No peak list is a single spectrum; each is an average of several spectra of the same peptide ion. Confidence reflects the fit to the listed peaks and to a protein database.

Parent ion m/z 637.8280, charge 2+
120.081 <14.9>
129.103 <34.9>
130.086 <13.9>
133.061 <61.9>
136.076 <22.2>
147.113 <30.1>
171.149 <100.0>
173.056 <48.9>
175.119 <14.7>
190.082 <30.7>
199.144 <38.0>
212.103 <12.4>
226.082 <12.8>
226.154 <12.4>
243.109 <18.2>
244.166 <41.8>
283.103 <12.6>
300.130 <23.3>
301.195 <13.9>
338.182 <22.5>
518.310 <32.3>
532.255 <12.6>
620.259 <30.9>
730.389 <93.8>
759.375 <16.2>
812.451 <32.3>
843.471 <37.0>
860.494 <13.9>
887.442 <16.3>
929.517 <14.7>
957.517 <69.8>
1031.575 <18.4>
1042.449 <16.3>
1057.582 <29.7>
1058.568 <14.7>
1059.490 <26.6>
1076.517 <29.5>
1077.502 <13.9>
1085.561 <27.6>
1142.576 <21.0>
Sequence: VVYRPDINQGN, very strong
Calculated mass: 1273.6415 Da | Explained intensity: 64% | Bonds covered: 7 of 10 | From protein: Outer membrane protein assembly factor BamE (bamE, P0A937) | Order not fixed by the main ion series: Y3-R4, P5-D6
Explained peaks:
120.081 <14.9> (none)
129.103 <34.9> (none)
130.086 <13.9> (none)
133.061 <61.9> (y1)
136.076 <22.2> (imm. Y)
147.113 <30.1> (none)
171.149 <100.0> (a2)
173.056 <48.9> (y2-NH3)
175.119 <14.7> (none)
190.082 <30.7> (y2)
199.144 <38.0> (b2)
212.103 <12.4> (none)
226.082 <12.8> (none)
226.154 <12.4> (none)
243.109 <18.2> (internal-NQ)
244.166 <41.8> (none)
283.103 <12.6> (none)
300.130 <23.3> (y3-H2O)
301.195 <13.9> (none)
338.182 <22.5> (none)
518.310 <32.3> (b4)
532.255 <12.6> (internal-YRPD)
620.259 <30.9> (none)
730.389 <93.8> (b6)
759.375 <16.2> (none)
812.451 <32.3> (none)
843.471 <37.0> (b7)
860.494 <13.9> (none)
887.442 <16.3> (none)
929.517 <14.7> (a8)
957.517 <69.8> (b8)
1031.575 <18.4> (none)
1042.449 <16.3> (none)
1057.582 <29.7> (a9)
1058.568 <14.7> (a9 iso1)
1059.490 <26.6> (y9-NH3)
1076.517 <29.5> (y9)
1077.502 <13.9> (none)
1085.561 <27.6> (b9)
1142.576 <21.0> (none)

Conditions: The sample was prepared from Escherichia coli. Fragmentation type: HCD.